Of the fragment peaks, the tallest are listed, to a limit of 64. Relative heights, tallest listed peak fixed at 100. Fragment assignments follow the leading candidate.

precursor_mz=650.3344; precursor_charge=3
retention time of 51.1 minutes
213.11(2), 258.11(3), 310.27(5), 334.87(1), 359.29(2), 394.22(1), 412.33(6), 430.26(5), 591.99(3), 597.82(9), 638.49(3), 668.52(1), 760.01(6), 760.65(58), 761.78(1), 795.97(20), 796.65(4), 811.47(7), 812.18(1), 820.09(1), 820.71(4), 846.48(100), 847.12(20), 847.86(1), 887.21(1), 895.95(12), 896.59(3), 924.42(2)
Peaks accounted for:
- b3, 258.11
- y2, 310.27
- b4, 359.29
- b5-H2O, 412.33
- b5, 430.26
- y16^3, 597.82
- y13^2, 760.65
- y14^2, 795.97
- b16-H2O^2, 811.47
- b16^2, 820.71
- y15^2, 846.48
- y16^2, 895.95
- y17^2, 924.42
Assignment: TGVTAPAIN[Deamidated]VIENDKDYK, tentative, 50%; else TGVTAPAINVIEN[Deamidated]DKDYK, tentative, 45%
These differ only in where the modification sits.
Source protein: Hsp20/alpha crystallin family protein (DW011_06320, A0A0P0FDI3); Protein positions: 27-44; Protein's organism: Bacteroides thetaiotaomicron; Measured neutral mass: 1947.981 Da

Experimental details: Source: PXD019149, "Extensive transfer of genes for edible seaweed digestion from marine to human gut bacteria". The biological source of the sample is Bacteroides thetaiotaomicron. Experimental condition: strain: 3731. The digest was prepared with trypsin. Spectra were acquired by CID fragmentation; the instrument was LTQ Orbitrap Classic. Fragment masses are of low resolution, good to about 0.5 m/z.